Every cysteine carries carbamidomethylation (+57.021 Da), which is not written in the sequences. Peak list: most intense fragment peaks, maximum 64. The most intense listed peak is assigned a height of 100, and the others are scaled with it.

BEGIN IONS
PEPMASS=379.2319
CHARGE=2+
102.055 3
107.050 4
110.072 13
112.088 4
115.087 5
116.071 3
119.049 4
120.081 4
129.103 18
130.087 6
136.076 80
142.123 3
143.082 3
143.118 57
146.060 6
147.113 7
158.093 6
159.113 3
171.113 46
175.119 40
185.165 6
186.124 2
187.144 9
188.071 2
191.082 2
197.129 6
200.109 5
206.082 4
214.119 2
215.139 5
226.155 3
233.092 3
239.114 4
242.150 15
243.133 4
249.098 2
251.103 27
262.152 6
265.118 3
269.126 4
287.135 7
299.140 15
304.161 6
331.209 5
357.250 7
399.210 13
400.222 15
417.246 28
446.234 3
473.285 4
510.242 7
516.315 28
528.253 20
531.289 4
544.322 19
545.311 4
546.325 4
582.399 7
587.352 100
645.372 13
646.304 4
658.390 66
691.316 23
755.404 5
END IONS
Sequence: VAAVIER (99%)
Modified residues: none | Molecular formula: C33H60N10O10 | Precursor mass error: -0.2 ppm | Backbone bonds with an ion: 6 of 6 | Protein: 60S ribosomal protein L5, putative (Tb09.244.2730, Q38CY8) | Position in protein: 296-302 | Species: Trypanosoma brucei | Order not fixed by the main ion series: none
Peak annotations:
  102.06 Imm-E
  112.09 Imm-R-17
  115.09 internal-AA-28
  143.08 internal-AA
  143.12 a_2
  158.09 y_1-17
  171.11 b_2
  175.12 y_1
  215.14 internal-IE-28
  242.15 b_3
  243.13 internal-IE
  287.14 y_2-17
  304.16 y_2
  400.22 y_3-17
  417.25 y_3
  516.32 y_4
  587.35 y_5
  658.39 y_6

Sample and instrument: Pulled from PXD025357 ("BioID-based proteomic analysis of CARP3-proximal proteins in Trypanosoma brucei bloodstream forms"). The sample was taken from Trypanosoma brucei. Protease used: trypsin. The mass spectrometer was Q Exactive. Processing: isotope clusters collapsed and converted to charge 1; other peaks left as measured.